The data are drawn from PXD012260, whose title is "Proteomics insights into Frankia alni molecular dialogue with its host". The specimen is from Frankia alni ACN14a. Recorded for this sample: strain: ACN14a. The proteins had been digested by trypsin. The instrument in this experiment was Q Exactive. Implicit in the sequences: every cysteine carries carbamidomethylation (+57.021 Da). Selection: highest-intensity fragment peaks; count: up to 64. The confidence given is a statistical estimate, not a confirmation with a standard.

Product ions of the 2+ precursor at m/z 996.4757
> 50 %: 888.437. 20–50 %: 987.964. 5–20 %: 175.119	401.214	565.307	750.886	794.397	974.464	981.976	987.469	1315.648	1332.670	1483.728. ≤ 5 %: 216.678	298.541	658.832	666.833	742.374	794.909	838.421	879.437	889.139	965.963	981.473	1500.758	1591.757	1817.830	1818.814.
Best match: TDTSSPAPASSQAYARPER - 0.90
Modified residues: none | Precursor mass error: +1.2 ppm | Share of listed intensity explained: 76% | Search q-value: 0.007 | Source protein: DUF35 domain-containing protein (FRAAL3492, Q0RK24) | Organism: Frankia alni | Neutral mass: 1990.937 Da | Stretches of unproven order: T1-D2, T3-S4, P6-A7, P8-R16, P17-E18
Peak labels: y1 = 175.119, y3 = 401.214, y12++ = 666.833, y14-NH3++ = 742.374, y14++ = 750.886, y15++ = 794.397, y17-H2O++ = 879.437, y17++ = 888.437, parent-H2O++ = 987.469, parent-NH3++ = 987.964, y12-NH3 = 1315.648, y12 = 1332.670, y14-NH3 = 1483.728, y14 = 1500.758, b18 = 1817.830